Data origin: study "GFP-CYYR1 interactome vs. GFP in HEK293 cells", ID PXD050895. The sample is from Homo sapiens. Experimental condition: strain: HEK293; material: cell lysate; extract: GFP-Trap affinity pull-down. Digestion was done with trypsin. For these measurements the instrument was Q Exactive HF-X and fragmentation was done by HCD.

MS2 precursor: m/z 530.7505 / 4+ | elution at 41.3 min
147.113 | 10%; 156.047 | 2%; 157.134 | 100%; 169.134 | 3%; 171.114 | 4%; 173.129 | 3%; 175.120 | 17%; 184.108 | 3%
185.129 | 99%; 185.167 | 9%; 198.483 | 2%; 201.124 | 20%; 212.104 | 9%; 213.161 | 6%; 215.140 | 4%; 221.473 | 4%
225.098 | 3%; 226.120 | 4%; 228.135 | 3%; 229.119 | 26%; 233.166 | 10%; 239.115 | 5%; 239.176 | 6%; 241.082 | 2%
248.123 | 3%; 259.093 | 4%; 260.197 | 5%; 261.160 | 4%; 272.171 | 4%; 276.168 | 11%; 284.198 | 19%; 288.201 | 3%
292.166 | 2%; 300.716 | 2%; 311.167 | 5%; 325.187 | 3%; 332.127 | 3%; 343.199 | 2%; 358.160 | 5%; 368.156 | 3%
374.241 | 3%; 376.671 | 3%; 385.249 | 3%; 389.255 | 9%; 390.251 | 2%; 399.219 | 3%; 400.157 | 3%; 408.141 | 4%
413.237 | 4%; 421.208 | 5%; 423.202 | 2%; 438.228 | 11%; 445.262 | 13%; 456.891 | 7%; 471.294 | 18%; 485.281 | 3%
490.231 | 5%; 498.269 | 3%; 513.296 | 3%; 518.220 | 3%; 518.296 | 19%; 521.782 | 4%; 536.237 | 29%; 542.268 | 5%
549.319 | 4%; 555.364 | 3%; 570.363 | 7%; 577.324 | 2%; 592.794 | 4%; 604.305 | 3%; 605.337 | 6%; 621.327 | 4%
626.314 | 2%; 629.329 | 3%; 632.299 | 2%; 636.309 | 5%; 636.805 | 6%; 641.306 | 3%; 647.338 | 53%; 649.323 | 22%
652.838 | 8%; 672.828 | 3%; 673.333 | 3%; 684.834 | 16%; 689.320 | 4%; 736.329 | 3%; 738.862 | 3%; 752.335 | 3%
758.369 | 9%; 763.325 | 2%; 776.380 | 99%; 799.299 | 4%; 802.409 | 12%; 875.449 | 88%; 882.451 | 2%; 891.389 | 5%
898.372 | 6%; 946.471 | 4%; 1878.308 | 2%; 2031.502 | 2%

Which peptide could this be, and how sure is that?
KYEDICPSTHNM(ox)DVPNIK (prob. 99%)

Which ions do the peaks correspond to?
147.113: y1 | 260.197: y2 | 292.166: b2 | 343.199: y6++ | 368.156: b6-NH3++ | 374.241: y3 | 376.671: b6++ | 421.208: b3 | 456.891: y12+++ | 471.294: y4 | 536.237: b4 | 542.268: y9++ | 570.363: y5 | 592.794: y10++ | 604.305: y11-CH4SO++ | 621.327: a5 | 632.299: b5-NH3 | 636.309: y11++ | 636.805: y11++ isotope | 649.323: b5 | 652.838: y12-CH4SO++ | 684.834: y12++ | 752.335: b6 | 946.471: y8

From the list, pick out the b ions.
b2, b3, b4, b5 and b6.

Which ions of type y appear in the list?
y1, y2, y3, y4, y5, y6, y8, y9, y10, y11 and y12.